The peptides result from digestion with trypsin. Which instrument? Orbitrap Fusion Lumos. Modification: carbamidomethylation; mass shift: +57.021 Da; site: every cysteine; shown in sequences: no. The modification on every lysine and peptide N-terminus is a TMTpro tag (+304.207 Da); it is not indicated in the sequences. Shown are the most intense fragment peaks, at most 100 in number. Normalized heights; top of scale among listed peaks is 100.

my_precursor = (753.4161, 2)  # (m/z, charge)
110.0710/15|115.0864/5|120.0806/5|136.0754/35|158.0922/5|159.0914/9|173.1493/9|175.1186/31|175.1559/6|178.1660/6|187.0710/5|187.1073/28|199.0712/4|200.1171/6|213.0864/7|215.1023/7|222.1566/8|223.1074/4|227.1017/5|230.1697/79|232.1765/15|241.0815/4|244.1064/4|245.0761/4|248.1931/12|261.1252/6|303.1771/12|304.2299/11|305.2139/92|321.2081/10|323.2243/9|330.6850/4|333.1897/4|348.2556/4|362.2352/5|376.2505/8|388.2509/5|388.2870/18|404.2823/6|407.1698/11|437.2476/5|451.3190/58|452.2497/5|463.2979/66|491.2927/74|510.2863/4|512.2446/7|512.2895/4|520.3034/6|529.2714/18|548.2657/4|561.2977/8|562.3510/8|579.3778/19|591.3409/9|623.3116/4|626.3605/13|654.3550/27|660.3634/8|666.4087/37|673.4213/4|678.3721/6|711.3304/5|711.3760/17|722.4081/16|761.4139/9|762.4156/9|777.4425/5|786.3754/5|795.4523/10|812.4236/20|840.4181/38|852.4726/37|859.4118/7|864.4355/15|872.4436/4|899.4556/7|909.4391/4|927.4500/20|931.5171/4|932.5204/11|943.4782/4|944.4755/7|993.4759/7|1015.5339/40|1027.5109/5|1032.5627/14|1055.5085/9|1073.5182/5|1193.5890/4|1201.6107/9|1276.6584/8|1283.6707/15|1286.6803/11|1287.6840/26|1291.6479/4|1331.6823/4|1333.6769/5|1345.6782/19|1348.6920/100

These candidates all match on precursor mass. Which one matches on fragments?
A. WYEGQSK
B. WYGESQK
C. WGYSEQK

Candidate B. b and y ions that find a matching peak: 8 for A, 12 for B and 8 for C.

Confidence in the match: high, 99%
Fragment matches:
ion	m/z
immonium Y	136.0754
immonium W	159.0914
cleaved tag	305.2139
y(1)	451.3190
a(1)	463.2979
b(1)	491.2927
y(2)-NH3	562.3510
y(2)	579.3778
a(2)	626.3605
b(2)	654.3550
y(3)	666.4087
b(3)	711.3760
y(4)-H2O	777.4425
y(4)	795.4523
a(4)	812.4236
b(4)	840.4181
y(5)	852.4726
a(5)	899.4556
b(5)-H2O	909.4391
b(5)	927.4500
y(6)	1015.5339
a(6)	1027.5109
b(6)	1055.5085